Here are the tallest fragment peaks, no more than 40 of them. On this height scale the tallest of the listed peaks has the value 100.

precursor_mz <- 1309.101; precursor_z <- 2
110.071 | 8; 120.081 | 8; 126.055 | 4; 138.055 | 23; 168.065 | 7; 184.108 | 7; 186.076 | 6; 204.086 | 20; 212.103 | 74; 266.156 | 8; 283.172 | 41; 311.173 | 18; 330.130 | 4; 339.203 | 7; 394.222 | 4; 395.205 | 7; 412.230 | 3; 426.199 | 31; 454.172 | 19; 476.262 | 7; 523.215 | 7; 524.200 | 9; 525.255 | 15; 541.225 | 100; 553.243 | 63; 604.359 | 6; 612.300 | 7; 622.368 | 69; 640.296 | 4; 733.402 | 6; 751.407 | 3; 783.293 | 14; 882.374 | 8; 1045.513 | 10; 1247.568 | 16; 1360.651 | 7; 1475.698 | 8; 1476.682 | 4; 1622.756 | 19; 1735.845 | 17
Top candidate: C(+39.99)VPNVDDVLFDISDYMEPLQHK (0.70); alternatively none of these (0.30)
Precursor neutral mass: 2616.187 Da
Ions assigned:
110.071,immonium H
120.081,immonium F
184.108,int. PN-CO
212.103,int. PN
311.173,int. VPN
330.130,int. VDD
339.203,int. PLQ
394.222,y3-H2O
395.205,y3-NH3
412.230,y3
426.199,int. PNVD
454.172,b4
476.262,int. PLQH
541.225,int. PNVDD
553.243,b5
622.368,y5
640.296,int. PNVDDV
733.402,y6-H2O
751.407,y6
783.293,b7
882.374,b8
1045.513,y8
1247.568,y10
1360.651,y11
1475.698,y12
1622.756,y13
1735.845,y14

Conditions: Organisms in this study: Spodoptera frugiperda and Trichoplusia ni. Sample conditions: strain: Sf21; material: cells; extract: tryptic peptides, high pH reversed-phase prefractionated; method: MaxQuant Andromeda peak list, HCD FTMS. Protein digestion was performed with trypsin. Peaks come from MaxQuant's processed lists, in which most multiply charged fragments are given as 1+.